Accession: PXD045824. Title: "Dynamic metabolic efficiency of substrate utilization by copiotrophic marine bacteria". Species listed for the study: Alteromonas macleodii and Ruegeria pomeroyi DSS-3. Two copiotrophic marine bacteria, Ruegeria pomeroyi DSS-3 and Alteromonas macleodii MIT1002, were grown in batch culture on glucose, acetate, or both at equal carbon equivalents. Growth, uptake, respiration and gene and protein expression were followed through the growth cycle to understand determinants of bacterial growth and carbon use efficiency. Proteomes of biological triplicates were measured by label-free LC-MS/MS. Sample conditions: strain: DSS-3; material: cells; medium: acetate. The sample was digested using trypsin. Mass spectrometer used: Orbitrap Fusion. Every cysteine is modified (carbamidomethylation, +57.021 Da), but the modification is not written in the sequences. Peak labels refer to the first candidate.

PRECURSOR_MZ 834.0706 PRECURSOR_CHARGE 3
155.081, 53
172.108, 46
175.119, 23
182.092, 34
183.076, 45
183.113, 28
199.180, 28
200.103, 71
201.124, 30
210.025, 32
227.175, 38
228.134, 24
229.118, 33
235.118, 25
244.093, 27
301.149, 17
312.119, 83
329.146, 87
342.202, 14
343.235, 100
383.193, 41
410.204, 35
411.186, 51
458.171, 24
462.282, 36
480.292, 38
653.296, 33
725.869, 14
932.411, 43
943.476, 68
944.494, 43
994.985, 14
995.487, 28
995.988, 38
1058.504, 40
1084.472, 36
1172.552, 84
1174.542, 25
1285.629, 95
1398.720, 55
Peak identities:
343.24  y3+ +PVK
480.29  y4+ +H
943.48  y8+
1058.50  y9+ +D
1172.55  y10+ +N
1285.63  y11+ +L
1398.72  y12+ +L
200.10  b2+ +QA
329.15  b3+ +E
462.28  y4-H2O+
182.09  b2-H2O+
183.08  b2-NH3+
312.12  b3-NH3+
410.20  b4-H2O+
411.19  b4-NH3+
1084.47  b11-H2O+
172.11  a2+
301.15  a3+
199.18  internal LL-CO
201.12  internal EV-CO
227.18  internal LL
228.13  internal LN
229.12  internal EV
235.12  internal HP
244.09  internal AGD
Candidate: QAEVAGDMTAQLLNDGQFMHPVK 0.90
Modified residues: none
Intensity explained: 73%
Cleavages seen: 9 of 22
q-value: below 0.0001
Organism: Ruegeria pomeroyi
Neutral mass: 2499.190 Da